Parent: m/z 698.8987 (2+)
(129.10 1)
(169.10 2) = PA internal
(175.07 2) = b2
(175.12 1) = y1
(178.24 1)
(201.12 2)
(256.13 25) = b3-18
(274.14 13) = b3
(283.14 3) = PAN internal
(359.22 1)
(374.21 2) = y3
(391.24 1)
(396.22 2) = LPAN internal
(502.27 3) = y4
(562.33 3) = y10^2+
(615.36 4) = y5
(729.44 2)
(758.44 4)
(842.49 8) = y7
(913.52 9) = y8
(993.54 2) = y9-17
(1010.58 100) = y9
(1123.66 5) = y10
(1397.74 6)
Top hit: SSVLPANLLQAQR
ID confidence: 99%
Mods: none | Elemental formula: C60H105N19O19 | Error: -0.4 ppm | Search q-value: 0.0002 | Taxon: Trichoplusia ni | Precursor neutral mass: 1395.783 Da | Residues whose order the peaks leave open: N7-L8, A11-Q12

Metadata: Species in the dataset: Spodoptera frugiperda and Trichoplusia ni. Sample conditions: strain: High Five; material: cells; extract: tryptic peptides, high pH reversed-phase prefractionated; method: MaxQuant Andromeda peak list, HCD FTMS. For digestion, trypsin was used. Fragments with a clear isotope pattern were recalculated as singly charged ions.